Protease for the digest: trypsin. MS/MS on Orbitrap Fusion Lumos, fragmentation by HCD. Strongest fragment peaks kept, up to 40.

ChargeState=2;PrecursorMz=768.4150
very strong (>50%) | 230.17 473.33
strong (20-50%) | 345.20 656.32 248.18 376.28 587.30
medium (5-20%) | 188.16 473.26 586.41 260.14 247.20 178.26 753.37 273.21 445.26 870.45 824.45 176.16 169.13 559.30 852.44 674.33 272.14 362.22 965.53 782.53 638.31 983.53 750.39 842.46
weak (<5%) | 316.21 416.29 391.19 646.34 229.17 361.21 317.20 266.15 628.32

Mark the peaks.
376.28 -> y1 +K[+229.1629], 473.33 -> y2 +P, 586.41 -> y3 +L, 782.53 -> y5 +PV, 345.20 -> b1 +[+229.1629]-D, 473.26 -> b2 +Q, 587.30 -> b3 +N, 656.32 -> b4-H3PO4, 753.37 -> b5-H3PO4, 852.44 -> b6-H3PO4, 965.53 -> b7-H3PO4, 317.20 -> a1, 445.26 -> a2, 559.30 -> a3, 230.17 -> cleaved tag

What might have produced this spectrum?
- [+229.1629]-DQNS[+79.9663]PVLPK[+229.1629] | 99%

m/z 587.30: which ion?
The signal at m/z 587.30 is annotated b3: the first 3 residues (DQN), charge 1+.

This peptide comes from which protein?
Ubiquitin carboxyl-terminal hydrolase 24 (USP24, Q9UPU5), residues 2044 to 2052.

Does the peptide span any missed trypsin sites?
The peptide contains none.